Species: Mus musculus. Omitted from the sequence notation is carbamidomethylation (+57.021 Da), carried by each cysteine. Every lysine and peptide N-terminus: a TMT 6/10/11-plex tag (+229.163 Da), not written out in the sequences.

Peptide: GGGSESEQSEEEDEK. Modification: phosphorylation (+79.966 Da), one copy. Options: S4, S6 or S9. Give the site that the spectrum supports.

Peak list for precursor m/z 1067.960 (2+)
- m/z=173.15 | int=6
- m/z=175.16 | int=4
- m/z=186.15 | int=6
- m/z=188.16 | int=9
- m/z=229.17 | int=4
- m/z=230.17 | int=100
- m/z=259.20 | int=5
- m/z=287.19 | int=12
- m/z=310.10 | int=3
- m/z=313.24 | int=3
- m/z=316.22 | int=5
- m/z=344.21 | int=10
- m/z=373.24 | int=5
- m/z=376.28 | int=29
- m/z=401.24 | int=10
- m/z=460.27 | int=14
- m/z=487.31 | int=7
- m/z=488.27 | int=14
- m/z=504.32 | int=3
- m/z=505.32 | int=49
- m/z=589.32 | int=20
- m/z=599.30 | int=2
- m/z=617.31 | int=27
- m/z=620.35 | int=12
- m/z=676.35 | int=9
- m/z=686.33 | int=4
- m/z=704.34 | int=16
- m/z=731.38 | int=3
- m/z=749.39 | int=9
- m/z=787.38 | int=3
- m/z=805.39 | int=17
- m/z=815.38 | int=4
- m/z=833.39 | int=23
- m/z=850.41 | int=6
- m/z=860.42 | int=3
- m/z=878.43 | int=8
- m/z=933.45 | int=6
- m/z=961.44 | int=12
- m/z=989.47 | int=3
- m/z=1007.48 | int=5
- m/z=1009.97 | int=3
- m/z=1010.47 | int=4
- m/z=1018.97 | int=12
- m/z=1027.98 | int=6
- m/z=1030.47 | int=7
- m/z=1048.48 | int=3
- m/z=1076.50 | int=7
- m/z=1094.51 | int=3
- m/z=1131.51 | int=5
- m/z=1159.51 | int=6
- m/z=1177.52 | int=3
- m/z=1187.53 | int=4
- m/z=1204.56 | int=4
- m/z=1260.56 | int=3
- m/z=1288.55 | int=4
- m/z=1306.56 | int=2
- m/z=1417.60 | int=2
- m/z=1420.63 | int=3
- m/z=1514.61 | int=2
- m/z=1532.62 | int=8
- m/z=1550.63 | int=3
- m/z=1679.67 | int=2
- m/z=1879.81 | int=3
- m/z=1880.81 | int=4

The modification sits at S9, so the peptide is GGGSESEQS[Phospho]EEEDEK. Agreement with b6 at 704.34, b7 at 833.39 and b8 at 961.44 is found for S9 but not for S6. Compatible with b5 at 617.31, b6 at 704.34 and b7 at 833.39: S9. Not compatible: S4.

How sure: firm
Fragment ions: 230.17 tag ion, 505.32 y2, 376.28 y1, 617.31 b5, 833.39 b7, 589.32 a5, 805.39 a7, 704.34 b6, 488.27 b4, 460.27 a4, 287.19 b1, 1018.97 p-H3PO4++, 620.35 y3, 961.44 b8, 401.24 b3, 344.21 b2, 676.35 a6, 749.39 y4, 1532.62 b13-H3PO4, 878.43 y5, 487.31 y2-H2O, 1076.50 y7-H3PO4, 1030.47 b9-H3PO4, 933.45 a8, 1159.51 b10-H3PO4, 259.20 a1, 373.24 a3, 1007.48 y6, 316.22 a2, 815.38 b7-H2O, 1288.55 b11-H3PO4, 1204.56 y8-H3PO4, 686.33 b6-H2O, 731.38 y4-H2O, 1420.63 y10-H3PO4, 860.42 y5-H2O, 989.47 y6-H2O, 1417.60 b12-H3PO4, 599.30 b5-H2O